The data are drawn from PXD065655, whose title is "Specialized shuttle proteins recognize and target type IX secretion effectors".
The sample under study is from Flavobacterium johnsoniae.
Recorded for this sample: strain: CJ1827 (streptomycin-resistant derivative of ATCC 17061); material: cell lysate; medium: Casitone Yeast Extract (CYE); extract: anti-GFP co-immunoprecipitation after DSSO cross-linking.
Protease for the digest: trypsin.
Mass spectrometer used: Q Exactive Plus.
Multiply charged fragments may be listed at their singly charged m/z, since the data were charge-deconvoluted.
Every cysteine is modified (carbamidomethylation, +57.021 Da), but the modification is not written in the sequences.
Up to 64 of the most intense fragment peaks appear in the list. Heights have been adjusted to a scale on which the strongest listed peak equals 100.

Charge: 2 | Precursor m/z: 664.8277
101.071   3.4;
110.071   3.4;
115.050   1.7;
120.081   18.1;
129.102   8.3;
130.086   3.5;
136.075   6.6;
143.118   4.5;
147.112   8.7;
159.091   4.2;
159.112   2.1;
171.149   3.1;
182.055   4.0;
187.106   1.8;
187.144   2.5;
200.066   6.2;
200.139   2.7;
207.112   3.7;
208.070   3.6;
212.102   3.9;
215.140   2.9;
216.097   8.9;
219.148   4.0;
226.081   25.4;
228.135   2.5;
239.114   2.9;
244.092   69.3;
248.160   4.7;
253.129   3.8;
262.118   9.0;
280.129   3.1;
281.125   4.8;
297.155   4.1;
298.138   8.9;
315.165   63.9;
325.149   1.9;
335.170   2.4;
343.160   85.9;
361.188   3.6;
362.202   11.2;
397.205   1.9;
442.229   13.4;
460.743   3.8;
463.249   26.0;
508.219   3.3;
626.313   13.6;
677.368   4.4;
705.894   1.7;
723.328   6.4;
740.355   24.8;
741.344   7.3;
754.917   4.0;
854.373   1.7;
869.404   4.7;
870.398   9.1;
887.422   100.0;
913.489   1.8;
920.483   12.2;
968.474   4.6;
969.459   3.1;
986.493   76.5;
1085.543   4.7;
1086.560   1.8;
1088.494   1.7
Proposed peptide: [+27.9949]-TNVVFNYTNTK
Match confidence: fairly high
Chemical formula: C59H89N15O20; Monoisotopic mass: 1327.6408 Da; Precursor mass error: +0.0 ppm; Matched intensity: 81%; Backbone bonds with an ion: 9 of 10; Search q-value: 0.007; Protein match: SusC-like TonB-dependent receptor (Fjoh_0403, A5FMY7); Neutral mass: 1327.641 Da; Order taken from the database: T1-N2
Fragment matches: 120.081: imm(F), 129.102: y1-H2O+, 130.086: y1-NH3+, 136.075: imm(Y), 147.112: y1+, 216.097: a2+, 226.081: b2-H2O+, 244.092: b2+, 248.160: y2+, 262.118: int FN, 315.165: a3+, 325.149: b3-H2O+, 343.160: b3+, 361.188: int VFN, 362.202: y3+, 442.229: b4+, 463.249: y4+, 626.313: y5+, 723.328: y6-NH3+, 740.355: y6+, 869.404: y7-H2O+, 870.398: y7-NH3+, 887.422: y7+, 968.474: y8-H2O+, 969.459: y8-NH3+, 986.493: y8+